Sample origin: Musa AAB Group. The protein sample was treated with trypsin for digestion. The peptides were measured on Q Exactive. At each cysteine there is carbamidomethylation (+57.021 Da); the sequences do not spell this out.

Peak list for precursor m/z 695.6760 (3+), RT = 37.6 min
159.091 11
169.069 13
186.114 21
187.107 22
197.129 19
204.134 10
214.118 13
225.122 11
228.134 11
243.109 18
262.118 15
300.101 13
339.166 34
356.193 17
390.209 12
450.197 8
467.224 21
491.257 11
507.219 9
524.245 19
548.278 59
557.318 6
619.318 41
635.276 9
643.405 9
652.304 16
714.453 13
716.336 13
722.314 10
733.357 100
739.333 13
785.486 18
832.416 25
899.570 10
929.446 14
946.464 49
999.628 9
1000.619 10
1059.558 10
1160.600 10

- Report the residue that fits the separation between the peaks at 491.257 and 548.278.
  A difference of 57.021 is observed; it matches glycine (G), residue mass 57.021.

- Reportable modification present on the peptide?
  Yes, report cyclisation to pyroglutamate on the N-terminus.

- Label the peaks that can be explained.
  imm W = 159.091, a_2 = 197.129, int(NV) = 214.118, b_2 = 225.122, int(LN) = 228.134, int(NQ) = 243.109, b_3 = 339.166, int(LNQ) = 356.193, y_4 = 390.209, b_4-NH3 = 450.197, b_4 = 467.224, y_5 = 491.257, b_5-NH3 = 507.219, b_5 = 524.245, y_6 = 548.278, y_7 = 619.318, b_6-NH3 = 635.276, b_6 = 652.304, y_8-NH3 = 716.336, b_7-NH3 = 722.314, y_8 = 733.357, b_7 = 739.333, y_10-NH3 = 929.446, y_10 = 946.464, y_11 = 1059.558, y_12 = 1160.600

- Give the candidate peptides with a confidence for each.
  [Gln->pyro-Glu]-QLNQGQSWTINVNAGTTGGR
ID confidence: near certain

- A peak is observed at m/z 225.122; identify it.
  m/z 225.122, ion b_2, the first 2 residues (QL), charge 1+.

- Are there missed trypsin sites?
  There are none.

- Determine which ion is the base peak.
  The ion y_8 accounts for m/z 733.357: the last 8 residues (NAGTTGGR), charge 1+.

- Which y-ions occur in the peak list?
  y4, y5, y6, y7, y8, y10, y11 and y12.